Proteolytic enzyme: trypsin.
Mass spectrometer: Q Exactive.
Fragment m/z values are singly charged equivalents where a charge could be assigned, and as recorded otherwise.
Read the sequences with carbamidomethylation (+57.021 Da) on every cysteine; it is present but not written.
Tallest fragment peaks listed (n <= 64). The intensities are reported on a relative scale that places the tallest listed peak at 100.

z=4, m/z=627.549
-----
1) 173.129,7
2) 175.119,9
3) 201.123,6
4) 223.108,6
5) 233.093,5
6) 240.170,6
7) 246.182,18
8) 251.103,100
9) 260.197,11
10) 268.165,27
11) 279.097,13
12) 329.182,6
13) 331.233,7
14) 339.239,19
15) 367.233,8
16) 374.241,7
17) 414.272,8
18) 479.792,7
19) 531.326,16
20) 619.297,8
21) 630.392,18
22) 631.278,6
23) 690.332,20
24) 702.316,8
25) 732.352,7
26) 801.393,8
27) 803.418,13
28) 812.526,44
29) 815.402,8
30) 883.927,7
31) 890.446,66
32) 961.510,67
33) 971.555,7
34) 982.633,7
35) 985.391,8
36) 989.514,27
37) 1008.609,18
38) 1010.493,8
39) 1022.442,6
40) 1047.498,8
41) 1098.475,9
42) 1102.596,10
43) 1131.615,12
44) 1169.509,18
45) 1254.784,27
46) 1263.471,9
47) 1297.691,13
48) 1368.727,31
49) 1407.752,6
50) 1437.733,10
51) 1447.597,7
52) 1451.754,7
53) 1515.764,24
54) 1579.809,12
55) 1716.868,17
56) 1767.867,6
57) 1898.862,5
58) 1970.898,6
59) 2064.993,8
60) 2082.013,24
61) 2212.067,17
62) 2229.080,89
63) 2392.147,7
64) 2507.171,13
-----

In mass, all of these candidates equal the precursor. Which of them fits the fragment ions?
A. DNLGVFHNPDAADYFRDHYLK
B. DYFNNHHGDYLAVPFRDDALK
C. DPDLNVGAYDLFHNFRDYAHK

B

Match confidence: 0.99
Fragment matches:
251.103  a2
260.197  y2
268.165  int AVP
279.097  b2
331.233  y3
631.278  int PFRDD
702.316  int PFRDDA
961.510  y8
985.391  b8
1131.615  y10
1263.471  b10
1407.752  y12
1447.597  b12
1579.809  y14
1716.868  y15
2064.993  y18-17
2082.013  y18
2212.067  y19-17
2229.080  y19
2392.147  y20
2507.171  precursor